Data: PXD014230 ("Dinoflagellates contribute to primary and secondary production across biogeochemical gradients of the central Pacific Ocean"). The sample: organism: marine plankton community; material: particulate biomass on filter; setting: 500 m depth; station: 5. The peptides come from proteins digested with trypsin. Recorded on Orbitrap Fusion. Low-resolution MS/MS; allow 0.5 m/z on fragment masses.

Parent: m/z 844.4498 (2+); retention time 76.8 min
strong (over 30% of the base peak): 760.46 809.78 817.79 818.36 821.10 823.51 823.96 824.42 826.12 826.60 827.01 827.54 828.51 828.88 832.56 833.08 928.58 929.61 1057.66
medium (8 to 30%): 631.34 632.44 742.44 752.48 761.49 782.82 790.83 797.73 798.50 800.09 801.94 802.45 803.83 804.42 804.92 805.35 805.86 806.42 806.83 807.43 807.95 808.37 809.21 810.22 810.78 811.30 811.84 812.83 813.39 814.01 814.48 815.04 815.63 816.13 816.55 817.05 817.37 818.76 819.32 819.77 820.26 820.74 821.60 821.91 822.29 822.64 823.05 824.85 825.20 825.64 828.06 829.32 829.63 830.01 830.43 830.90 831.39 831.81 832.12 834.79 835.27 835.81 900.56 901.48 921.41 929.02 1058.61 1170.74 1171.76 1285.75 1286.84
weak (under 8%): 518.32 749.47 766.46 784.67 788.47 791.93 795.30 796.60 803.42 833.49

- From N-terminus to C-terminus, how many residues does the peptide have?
  Length: 15 residues.

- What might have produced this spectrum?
  GVFVDLEPTVIDEVR (0.99)

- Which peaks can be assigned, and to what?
  y5 or b6 631.34, b7-H2O 742.44, b7 760.46, b7+i 761.49, y13²⁺ 766.46, y8 928.58, y9 1057.66, y9+i 1058.61, y10 or b11 1170.74, y11 or b12 1285.75